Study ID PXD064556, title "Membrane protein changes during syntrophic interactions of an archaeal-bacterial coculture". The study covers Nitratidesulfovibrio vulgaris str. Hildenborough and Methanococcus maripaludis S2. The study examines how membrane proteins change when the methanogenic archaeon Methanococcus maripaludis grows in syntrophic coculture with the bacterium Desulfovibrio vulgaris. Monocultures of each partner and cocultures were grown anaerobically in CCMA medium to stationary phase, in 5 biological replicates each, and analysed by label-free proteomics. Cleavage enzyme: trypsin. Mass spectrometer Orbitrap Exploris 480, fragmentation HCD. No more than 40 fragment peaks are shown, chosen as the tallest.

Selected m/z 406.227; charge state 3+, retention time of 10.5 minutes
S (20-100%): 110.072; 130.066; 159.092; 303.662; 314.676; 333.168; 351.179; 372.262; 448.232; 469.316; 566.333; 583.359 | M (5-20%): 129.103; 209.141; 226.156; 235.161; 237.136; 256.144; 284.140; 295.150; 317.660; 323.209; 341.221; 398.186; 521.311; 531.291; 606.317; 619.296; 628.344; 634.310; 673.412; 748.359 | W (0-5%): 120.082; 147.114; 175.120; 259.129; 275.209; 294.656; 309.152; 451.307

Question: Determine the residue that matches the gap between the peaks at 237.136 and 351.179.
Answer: The interval measures 114.043 and matches asparagine (N), residue mass 114.043.

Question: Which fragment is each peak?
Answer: y1 +K at 147.11 | y2 +K at 275.21 | y3 +P at 372.26 | y4 +P at 469.32 | y4^2+ at 235.16 | y5 +N at 583.36 | b2 +HV at 237.14 | b3 +N at 351.18 | b4 +P at 448.23 | b5 +W at 634.31 | b5^2+ at 317.66 | b6 +N at 748.36 | y1-H2O at 129.10 | y4-H2O at 451.31 | y5-NH3 at 566.33 | b3-H2O at 333.17 | a2 at 209.14 | a5 at 606.32 | internal-PK at 226.16 | internal-PW-CO at 256.14 | internal-PW at 284.14 | internal-PPK at 323.21 | internal-NPW at 398.19 | H immonium at 110.07 | W immonium at 159.09

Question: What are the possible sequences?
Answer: HVNPWNPPKK, probability 0.99

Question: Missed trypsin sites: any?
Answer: 1, namely after K9.